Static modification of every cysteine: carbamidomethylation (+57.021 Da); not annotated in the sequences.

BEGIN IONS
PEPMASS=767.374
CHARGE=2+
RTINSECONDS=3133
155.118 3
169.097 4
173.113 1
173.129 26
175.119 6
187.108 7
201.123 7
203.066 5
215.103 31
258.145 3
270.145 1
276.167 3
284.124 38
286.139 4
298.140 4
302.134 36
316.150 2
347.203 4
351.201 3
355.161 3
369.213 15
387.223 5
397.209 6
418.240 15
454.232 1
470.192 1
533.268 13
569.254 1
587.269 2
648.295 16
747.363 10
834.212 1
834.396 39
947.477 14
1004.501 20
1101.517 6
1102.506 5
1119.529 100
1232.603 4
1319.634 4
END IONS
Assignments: 175.119 (y1), 276.167 (y2), 347.203 (y3), 418.240 (y4), 533.268 (y5), 648.295 (y6), 747.363 (y7), 834.396 (y8), 947.477 (y9), 1004.501 (y10), 1119.529 (y11), 1232.603 (y12), 1319.634 (y13), 215.103 (b2), 302.134 (b3), 587.269 (b6), 1101.517 (y11-18), 1102.506 (y11-17), 284.124 (b3-18), 397.209 (b4-18), 569.254 (b6-18), 187.108 (a2), 173.129 (int. SI-28), 201.123 (int. SI), 203.066 (int. DS), 258.145 (int. GLS), 286.139 (int. IN[Deamidated]G), 298.140 (int. DSI-18), 316.150 (int. DSI)
Plausible peptides:
1. VDSIN[Deamidated]GLSVDDAATR, 0.99
Mods: deamidation on N5
Molecular formula: C62H104N18O27
Share of listed intensity explained: 92%
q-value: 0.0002
Measured neutral mass: 1532.733 Da
Order not fixed by the main ion series: V1-D2

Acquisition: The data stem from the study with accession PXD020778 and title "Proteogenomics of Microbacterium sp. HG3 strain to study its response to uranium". The sample was sourced from Microbacterium sp. Experimental condition: strain: HG3. The protein sample was treated with trypsin for digestion. Instrument | Q Exactive HF.